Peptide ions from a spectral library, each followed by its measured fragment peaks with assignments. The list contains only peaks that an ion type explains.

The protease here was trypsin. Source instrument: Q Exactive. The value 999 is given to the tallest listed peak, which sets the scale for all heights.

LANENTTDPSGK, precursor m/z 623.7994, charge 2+
86.10=520 (imm(L/I));
87.06=149 (imm(N));
88.04=81 (imm(D));
129.10=27 (y1-H2O);
147.11=30 (y1);
157.13=368 (a2);
185.13=304 (b2);
186.09=55 (int(AN));
204.14=90 (y2);
216.10=115 (int(NT));
226.08=69 (int(NE-H2O));
244.09=184 (int(NE));
291.17=60 (y3);
299.17=132 (b3);
315.13=33 (int(ANE));
358.14=39 (int(NEN));
370.21=64 (y4-H2O);
388.22=999 (y4);
400.22=26 (a4);
411.19=19 (b4-NH3);
428.22=61 (b4);
459.19=22 (int(NENT));
503.25=114 (y5);
522.73=32 (y10-H2O++);
523.23=54 (y10-NH3++);
604.30=175 (y6);
705.35=212 (y7);
801.37=38 (y8-H2O);
802.36=72 (y8-NH3);
819.39=343 (y8);
842.35=20 (b8-NH3);
930.42=50 (y9-H2O);
948.43=149 (y9);
1045.45=82 (y10-NH3);
1062.47=232 (y10);
1116.49=48 (y11-NH3);
1133.51=92 (y11)
Certainty: secure

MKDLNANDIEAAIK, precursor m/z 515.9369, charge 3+
129.10=596 (y1-H2O);
130.09=158 (y1-NH3);
147.11=356 (y1);
186.09=269 (int(NA));
201.12=169 (int(DL-CO));
229.12=97 (int(DL));
230.08=77 (int(ND));
254.11=86 (int(EAA-H2O));
260.14=80 (b2);
260.20=250 (y2);
272.13=263 (int(EAA));
331.24=188 (y3);
343.16=105 (int(DLN));
357.21=127 (int(KDL));
375.17=91 (b3);
385.21=181 (int(IEAA));
402.27=377 (y4);
443.20=143 (b8-NH3++);
488.25=107 (b4);
513.31=202 (y5-H2O);
531.32=999 (y5);
585.27=100 (b5-NH3);
602.30=97 (b5);
644.40=317 (y6);
656.31=68 (b6-NH3);
673.34=111 (b6);
707.89=65 (y13++);
759.43=366 (y7);
873.48=138 (y8);
885.38=168 (b8-NH3);
902.41=263 (b8)
Certainty: secure